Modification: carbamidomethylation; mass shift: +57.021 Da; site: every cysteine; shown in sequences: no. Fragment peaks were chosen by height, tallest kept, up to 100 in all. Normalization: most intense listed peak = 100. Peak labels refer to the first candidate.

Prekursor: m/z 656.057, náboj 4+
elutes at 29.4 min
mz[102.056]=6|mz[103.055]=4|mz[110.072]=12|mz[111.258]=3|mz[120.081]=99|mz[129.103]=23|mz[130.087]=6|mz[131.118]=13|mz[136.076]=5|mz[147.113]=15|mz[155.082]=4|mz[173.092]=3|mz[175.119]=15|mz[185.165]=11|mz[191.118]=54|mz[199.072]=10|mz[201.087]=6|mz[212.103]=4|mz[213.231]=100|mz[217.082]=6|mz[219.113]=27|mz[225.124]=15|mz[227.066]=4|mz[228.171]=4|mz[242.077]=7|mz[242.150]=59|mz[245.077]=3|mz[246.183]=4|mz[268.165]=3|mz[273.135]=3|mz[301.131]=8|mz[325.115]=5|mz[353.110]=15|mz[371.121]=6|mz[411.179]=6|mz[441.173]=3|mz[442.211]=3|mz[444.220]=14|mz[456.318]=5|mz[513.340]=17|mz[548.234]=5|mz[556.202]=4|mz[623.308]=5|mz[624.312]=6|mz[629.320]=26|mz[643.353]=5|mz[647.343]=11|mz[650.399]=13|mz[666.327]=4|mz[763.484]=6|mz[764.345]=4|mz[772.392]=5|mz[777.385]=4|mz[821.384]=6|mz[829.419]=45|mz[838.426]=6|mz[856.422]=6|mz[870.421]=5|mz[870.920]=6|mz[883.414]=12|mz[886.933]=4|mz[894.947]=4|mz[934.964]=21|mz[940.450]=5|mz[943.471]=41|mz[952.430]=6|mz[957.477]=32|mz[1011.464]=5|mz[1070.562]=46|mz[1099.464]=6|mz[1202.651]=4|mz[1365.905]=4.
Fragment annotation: {"147.113": "y1 +K", "246.183": "y2 +V", "456.318": "y4 +PL", "513.340": "y5 +G", "650.399": "y6 +H", "763.484": "y7 +I", "1202.651": "y11", "894.947": "y16++", "943.471": "y17++ +P", "629.320": "y17+++", "219.113": "b2 +FA", "129.103": "y1-H2O", "130.087": "y1-NH3", "228.171": "y2-H2O", "772.392": "y14-NH3++", "829.419": "y15-NH3++", "934.964": "y17-NH3++", "191.118": "a2", "155.082": "GP internal", "173.092": "AE-CO internal", "199.072": "SE-H2O internal", "201.087": "AE internal", "212.103": "PN internal", "217.082": "SE internal", "227.066": "ED-H2O internal", "245.077": "ED internal", "268.165": "GPL internal", "441.173": "PNND internal", "556.202": "PNNDD internal", "102.056": "Imm-E", "110.072": "Imm-H", "120.081": "Imm-F"}
Match: FAEDGSEPNNDDKMNGHIHGPLVK
Assignment confidence: 0.90
Not ruled out: none close
Modifications: none; Formula: C111H169N33O39S; Backbone bonds with an ion: 10 of 23; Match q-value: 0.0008; From protein: Protein bicaudal D homolog 1 (BICD1, Q96G01); Protein's organism: Homo sapiens

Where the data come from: Conditions of this sample: material: SDS-PAGE gel band of immunoprecipitate; treatment: immunoprecipitation with monoclonal antibody; extract: antibody pull-down, in-gel digest. The protease used was trypsin. The spectra were recorded with HCD fragmentation.